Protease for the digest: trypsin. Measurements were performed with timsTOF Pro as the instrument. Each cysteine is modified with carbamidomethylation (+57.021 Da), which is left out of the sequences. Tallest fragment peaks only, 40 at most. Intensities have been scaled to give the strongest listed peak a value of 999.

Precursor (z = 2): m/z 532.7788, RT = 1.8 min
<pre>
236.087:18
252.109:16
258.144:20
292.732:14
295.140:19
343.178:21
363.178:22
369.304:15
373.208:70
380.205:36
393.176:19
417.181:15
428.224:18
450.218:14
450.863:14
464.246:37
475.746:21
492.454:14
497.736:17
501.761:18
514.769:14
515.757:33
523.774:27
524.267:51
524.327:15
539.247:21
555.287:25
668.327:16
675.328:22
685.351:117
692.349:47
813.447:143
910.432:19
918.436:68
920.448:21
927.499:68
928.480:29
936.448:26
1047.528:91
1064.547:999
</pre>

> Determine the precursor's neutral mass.
1063.543 Da [(m/z − 1.00728) × 2].

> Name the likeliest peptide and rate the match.
1) HNKPTNPEK (confident, 99%)

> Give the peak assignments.
mz,ion
373.208,y3 +PEK
685.351,y6 +PTN
343.178,y6²⁺
813.447,y7 +K
927.499,y8 +N
464.246,y8²⁺
252.109,b2 +HN
380.205,b3 +K
692.349,b6 +PTN
918.436,b8 +PE
258.144,y2-H2O
668.327,y6-NH3
363.178,b3-NH3
675.328,b6-NH3
523.774,p-H2O²⁺
524.267,p-NH3²⁺
1064.547,p
539.247,internal-PTNPE

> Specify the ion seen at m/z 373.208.
m/z 373.208 represents y3, namely the last 3 residues (PEK), charge 1+.